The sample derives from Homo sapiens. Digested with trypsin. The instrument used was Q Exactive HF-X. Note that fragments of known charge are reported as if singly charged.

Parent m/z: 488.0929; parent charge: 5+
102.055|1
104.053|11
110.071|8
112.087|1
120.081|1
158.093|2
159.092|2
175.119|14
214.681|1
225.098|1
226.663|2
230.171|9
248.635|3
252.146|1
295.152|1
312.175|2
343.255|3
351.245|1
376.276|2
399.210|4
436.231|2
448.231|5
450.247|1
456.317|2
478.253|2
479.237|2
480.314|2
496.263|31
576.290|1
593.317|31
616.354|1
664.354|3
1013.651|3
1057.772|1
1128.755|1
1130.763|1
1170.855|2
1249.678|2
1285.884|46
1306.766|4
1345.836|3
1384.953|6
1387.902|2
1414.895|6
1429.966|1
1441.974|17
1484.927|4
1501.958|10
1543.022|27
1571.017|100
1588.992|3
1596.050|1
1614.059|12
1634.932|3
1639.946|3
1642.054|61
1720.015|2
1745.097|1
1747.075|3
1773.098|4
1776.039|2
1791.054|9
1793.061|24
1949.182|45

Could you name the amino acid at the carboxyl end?
It is arginine (R).

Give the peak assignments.
175.119 y1; 312.175 y2; 399.210 y3; 496.263 y4; 248.635 y4^2; 593.317 y5; 664.354 y6; 576.290 y11^2; 1057.772 b3; 1170.855 b4; 1285.884 b5; 1384.953 b6; 1441.974 b7; 1571.017 b8; 1642.054 b9; 1773.098 b10; 158.093 y1-17; 295.152 y2-17; 478.253 y4-18; 479.237 y4-17; 1543.022 a8; 1614.059 a9; 1745.097 a10; 225.098 internal SH; 102.055 immonium E; 104.053 immonium M; 110.071 immonium H; 112.087 immonium R-17; 230.171 intact tag

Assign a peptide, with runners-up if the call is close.
(+229.16)-K(+229.16)LK(+229.16)LDVGEAMAPPSHR [confident]

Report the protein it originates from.
Proline-, glutamic acid- and leucine-rich protein 1 (PELP1, Q8IZL8), residues 496 to 511.

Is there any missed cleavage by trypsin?
The sequence shows 2: after K1 and K3.

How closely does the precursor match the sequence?
The calculated m/z equals 488.0931; accordingly, the error equals -0.4 ppm.